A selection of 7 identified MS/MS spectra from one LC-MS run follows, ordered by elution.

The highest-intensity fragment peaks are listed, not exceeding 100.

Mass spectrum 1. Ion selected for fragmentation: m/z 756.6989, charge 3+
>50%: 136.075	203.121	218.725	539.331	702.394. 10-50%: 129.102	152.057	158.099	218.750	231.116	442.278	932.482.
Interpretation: MVPSKPMCVEAYTEYPPLGR
ID confidence: probable, 90%
Peak annotations:
y5	539.331
imm. Y	136.075
a2	203.121
y6	702.394
y8	932.482
y4	442.278
b2	231.116

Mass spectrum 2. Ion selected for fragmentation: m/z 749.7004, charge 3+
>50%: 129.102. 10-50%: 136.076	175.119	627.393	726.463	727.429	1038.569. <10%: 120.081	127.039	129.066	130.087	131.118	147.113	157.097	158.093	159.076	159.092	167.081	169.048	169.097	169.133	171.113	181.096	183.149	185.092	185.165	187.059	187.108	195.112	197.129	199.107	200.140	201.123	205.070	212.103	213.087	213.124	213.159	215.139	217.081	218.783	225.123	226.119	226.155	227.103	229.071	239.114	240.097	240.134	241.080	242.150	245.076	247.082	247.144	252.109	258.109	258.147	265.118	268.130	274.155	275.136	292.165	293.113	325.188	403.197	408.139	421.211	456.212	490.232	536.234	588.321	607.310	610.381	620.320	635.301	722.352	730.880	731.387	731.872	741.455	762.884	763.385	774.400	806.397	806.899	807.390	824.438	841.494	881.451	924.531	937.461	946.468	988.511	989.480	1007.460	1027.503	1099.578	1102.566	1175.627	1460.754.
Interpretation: KYEDVSPSTHNM(ox)DVPNIKR via the M+1 peak
ID confidence: secure, 99%
Peak annotations:
y1	175.119
y5	627.393
y6	726.463
imm. Y	136.076
y9-CH4SO	1038.569
int. YED	408.139
y8-CH4SO	924.531
y7	841.494
y13-CH4SO++ 13C	731.387
y13-CH4SO++	730.880
y13++ 13C	763.385
y14-CH4SO++	774.400
b2	292.165
y13++	762.884
b2-H2O	274.155
y14++ 13C	806.899
y10++	620.320
y9	1102.566
b2-NH3	275.136
b3	421.211
y14++	806.397
y10-CH4SO	1175.627
b4	536.234
b5	635.301
b3-H2O	403.197
y13-CH4SO	1460.754
b9	1007.460
int. PNI	325.188
y10-CH4SO++	588.321
y3-NH3++	200.140
y8	988.511
a5	607.310
y1-NH3	158.093

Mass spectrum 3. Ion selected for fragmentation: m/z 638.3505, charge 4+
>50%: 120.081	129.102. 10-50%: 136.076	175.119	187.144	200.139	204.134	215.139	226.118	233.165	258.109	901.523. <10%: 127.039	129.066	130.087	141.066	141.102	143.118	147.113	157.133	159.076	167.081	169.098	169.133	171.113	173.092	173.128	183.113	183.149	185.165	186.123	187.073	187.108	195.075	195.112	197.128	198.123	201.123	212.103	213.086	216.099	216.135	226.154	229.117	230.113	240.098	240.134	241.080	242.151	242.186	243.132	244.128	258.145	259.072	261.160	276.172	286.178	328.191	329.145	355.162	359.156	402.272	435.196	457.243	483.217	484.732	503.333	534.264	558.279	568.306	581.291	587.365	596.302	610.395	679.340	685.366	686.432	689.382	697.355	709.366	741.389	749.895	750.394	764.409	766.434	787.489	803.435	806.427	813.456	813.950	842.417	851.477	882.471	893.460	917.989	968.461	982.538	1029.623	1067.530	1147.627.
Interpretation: IKPQEQLTLEPYERDHAVVVGK via the M+1 peak
ID confidence: probable, 90%
Peak annotations:
y1-H2O	129.102
y2	204.134
imm. Y	136.076
y1	147.113
y12++	685.366
y1-NH3	130.087
y2-NH3	187.108
b2	242.186
y2-H2O	186.123
y4	402.272
y3-NH3	286.178
y12+++	457.243
y14++	806.427

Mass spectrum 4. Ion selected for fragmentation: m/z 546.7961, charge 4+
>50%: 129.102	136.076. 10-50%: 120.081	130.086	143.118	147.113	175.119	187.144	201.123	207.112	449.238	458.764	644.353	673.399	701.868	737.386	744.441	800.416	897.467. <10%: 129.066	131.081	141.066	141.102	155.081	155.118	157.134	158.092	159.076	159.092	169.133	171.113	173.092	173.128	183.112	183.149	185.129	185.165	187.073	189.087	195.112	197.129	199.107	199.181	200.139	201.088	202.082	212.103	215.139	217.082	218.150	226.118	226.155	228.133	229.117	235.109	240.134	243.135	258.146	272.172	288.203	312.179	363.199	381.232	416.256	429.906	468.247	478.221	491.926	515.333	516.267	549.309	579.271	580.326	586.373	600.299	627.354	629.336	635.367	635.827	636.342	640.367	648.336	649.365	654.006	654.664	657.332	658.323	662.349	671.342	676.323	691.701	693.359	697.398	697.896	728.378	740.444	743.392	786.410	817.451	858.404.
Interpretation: SGLRIGRIEDVTPIPTDSTR via the M+1 peak
ID confidence: probable, 90%
Peak annotations:
y1	175.119
y14++	800.416
b10++	549.309
b3-H2O	240.134
b12-H2O++	640.367
y3	363.199
y6	676.323
b12++	649.365
y1-NH3	158.092
b13++	697.896
y5	579.271
b3	258.146
b7	740.444
y4	478.221
y6-H2O	658.323

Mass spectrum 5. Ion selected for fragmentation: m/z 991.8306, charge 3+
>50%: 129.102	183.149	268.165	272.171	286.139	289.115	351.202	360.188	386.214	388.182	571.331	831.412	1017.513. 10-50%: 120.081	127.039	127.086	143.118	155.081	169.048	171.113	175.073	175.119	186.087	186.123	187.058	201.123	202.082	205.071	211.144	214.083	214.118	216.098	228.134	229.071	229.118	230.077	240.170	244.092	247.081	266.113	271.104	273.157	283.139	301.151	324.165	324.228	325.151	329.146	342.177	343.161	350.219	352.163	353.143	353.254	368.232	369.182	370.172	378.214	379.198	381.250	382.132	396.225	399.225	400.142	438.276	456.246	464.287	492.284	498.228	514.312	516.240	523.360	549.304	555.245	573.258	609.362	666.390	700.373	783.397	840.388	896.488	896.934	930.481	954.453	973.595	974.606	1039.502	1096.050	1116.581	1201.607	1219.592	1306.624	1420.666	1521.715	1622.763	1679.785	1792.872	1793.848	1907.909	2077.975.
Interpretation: SSGGVQGPIIGIDLGTTNSCVSVMEGKNPR
ID confidence: probable, 90%
Peak annotations:
y5	571.331
b4	289.115
y9	1017.513
y7	831.412
a5	360.188
y2	272.171
b5	388.182
int. PI-CO	183.149
int. GID	286.139
int. GPI	268.165
y3	386.214
y6	700.373
b4-H2O	271.104
y16	1679.785
int. ID	229.118
int. PI	211.144
int. IGID	399.225
y12	1306.624
b5-H2O	370.172
y10	1116.581
int. GPII	381.250
y8	930.481
y11	1219.592
y13	1420.666
y6-NH3++	342.177
int. GP	155.081
y20++	1039.502
y14	1521.715
y1	175.119
int. ID-CO	201.123
int. GGV	214.118
int. NS	202.082
b3-H2O	214.083
int. GK	186.123
b6-H2O	498.228
int. VQ	228.134
int. QGP	283.139
int. IG	171.113
y18	1907.909
int. PIIGID	609.362
y17++	896.934
y18++	954.453
y16++	840.388
y15	1622.763
int. TN	216.098
int. SGGV	301.151
b6	516.240
b7	573.258
int. IG-CO	143.118
y21++	1096.050
int. QGPI	396.225
y17	1792.872
b9	783.397
int. PII	324.228
y4	514.312
int. QG	186.087
b2	175.073
int. GP-CO	127.086
b10	896.488

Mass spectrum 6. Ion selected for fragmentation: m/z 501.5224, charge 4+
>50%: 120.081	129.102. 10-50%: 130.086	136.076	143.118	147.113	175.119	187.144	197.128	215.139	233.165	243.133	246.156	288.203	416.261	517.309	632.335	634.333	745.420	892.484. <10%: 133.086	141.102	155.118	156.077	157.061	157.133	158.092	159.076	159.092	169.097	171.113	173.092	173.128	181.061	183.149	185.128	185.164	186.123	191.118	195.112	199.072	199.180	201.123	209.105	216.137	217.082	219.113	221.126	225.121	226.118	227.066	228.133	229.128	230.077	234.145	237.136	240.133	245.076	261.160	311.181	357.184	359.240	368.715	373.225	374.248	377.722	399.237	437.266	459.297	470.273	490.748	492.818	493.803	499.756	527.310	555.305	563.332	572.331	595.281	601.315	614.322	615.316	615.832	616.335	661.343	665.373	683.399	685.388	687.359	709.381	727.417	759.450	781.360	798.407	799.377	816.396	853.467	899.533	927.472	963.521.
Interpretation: LEDGPRPFKAFLDTGLAR
ID confidence: secure, 99%
Peak annotations:
imm. F	120.081
y5	517.309
y6	632.335
y1	175.119
a2	215.139
y4	416.261
y7	745.420
y2	246.156
y8	892.484
b2	243.133
y1-NH3	158.092
y9	963.521
y6-H2O	614.322
y2-NH3	229.128
y3	359.240
int. GPR	311.181
int. PFK	373.225
b2-H2O	225.121
y4-NH3	399.237

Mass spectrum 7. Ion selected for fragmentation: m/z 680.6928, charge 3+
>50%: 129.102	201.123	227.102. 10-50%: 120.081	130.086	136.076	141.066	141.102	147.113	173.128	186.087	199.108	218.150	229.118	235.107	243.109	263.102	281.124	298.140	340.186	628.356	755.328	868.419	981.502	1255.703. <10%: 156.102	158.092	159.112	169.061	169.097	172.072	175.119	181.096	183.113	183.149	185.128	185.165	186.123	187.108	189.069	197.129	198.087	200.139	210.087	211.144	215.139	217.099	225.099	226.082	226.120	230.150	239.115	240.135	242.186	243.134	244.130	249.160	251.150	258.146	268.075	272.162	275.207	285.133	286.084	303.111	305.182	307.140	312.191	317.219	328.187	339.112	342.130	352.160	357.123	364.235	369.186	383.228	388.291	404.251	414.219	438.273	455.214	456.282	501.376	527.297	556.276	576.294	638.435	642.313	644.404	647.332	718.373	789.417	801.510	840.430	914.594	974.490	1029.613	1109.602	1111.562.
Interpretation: ANGMAPEIPEDLYHLIKK via the M+1 peak
ID confidence: secure, 99%
Peak annotations:
y1-H2O	129.102
y10	1255.703
b3	243.109
int. APE	298.140
y1	147.113
int. PEI	340.186
b2	186.087
imm. Y	136.076
y1-NH3	130.086
y10++	628.356
b4-NH3	357.123
b2-NH3	169.061
y2	275.207
b3-H2O	225.099
int. PED	342.130
y5	638.435
int. NGM	303.111
b3-NH3	226.082
y4	501.376
int. LYHL	527.297
y8	1029.613
int. HLI	364.235
int. IPED	455.214
y3	388.291
a2	158.092

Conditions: Protease: trypsin. Instrument = Q Exactive; fragmentation = HCD.